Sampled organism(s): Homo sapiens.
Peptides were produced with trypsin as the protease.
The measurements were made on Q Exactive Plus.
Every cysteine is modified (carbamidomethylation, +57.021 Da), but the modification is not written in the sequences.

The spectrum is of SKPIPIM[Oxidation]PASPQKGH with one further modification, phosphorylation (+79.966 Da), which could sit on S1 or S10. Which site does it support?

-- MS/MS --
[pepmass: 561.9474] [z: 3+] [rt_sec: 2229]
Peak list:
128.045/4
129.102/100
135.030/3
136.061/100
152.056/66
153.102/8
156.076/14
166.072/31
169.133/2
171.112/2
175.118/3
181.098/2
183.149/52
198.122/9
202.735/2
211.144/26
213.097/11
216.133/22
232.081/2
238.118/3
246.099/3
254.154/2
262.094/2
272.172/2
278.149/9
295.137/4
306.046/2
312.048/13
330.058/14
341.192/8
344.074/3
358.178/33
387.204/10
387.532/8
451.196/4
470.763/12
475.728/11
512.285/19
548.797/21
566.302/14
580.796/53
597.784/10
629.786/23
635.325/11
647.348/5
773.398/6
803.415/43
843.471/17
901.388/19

Placement on S10 fits b2 at 216.133, y11++ at 629.786 and y8 at 901.388; placement on S1 does not. The site of modification is S10; the peptide is SKPIPIM[Oxidation]PAS[Phospho]PQKGH.

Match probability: 0.99
Peak identities: 156.076 (y1), 198.122 (b2-H2O), 213.097 (y2), 216.133 (b2), 341.192 (y3), 358.178 (int(PIM[Oxidation])), 451.196 (y8++), 475.728 (y9-H3PO4++), 566.302 (y5), 580.796 (y11-H3PO4++), 597.784 (y11-CH4SO++), 629.786 (y11++), 635.325 (y6-H3PO4), 803.415 (y8-H3PO4), 901.388 (y8)